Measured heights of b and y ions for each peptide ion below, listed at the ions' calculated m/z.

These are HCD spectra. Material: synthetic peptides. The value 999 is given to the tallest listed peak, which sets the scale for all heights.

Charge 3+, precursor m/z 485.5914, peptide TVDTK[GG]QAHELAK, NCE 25
627.826 (999) y10++
201.123 (110) b2
570.312 (90) y9++
677.360 (80) y11++
619.312 (70) b10++
519.788 (50) y8++
668.373 (30) y6
796.431 (30) y7
147.113 (20) y1
218.150 (20) y2
460.277 (20) y4
597.336 (20) y5
316.150 (10) b3
331.234 (10) y3

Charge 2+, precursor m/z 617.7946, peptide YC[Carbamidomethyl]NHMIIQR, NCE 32
660.386 (999) y5
911.488 (859) y7
536.263 (839) y8++
529.346 (679) y4
797.445 (619) y6
175.119 (549) y1
399.226 (470) y6++
416.262 (410) y3
324.101 (360) b2
456.248 (300) y7++
303.178 (220) y2
706.244 (220) b5
819.328 (220) b6
575.203 (200) b4
932.412 (110) b7
438.144 (50) b3

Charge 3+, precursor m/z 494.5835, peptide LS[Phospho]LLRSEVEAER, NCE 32
601.330 (999) y10++
544.788 (719) y9++
504.241 (549) y4
375.199 (500) y3
175.119 (390) y1
603.310 (340) y5
819.384 (260) y7
488.246 (230) y8++
684.830 (170) y11++
281.090 (100) b2
304.162 (50) y2
732.352 (40) y6
302.158 (30) y5++

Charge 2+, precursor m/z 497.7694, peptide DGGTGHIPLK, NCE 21
357.250 (999) y3
638.289 (889) b7
440.256 (549) y9++
848.426 (310) b9
411.745 (270) y8++
147.113 (210) y1
664.414 (190) y6
525.205 (150) b6
470.334 (110) y4
331.125 (100) b4
383.235 (60) y7++
607.393 (60) y5
173.056 (50) b2
230.077 (50) b3
260.197 (50) y2
765.462 (50) y7
735.342 (40) b8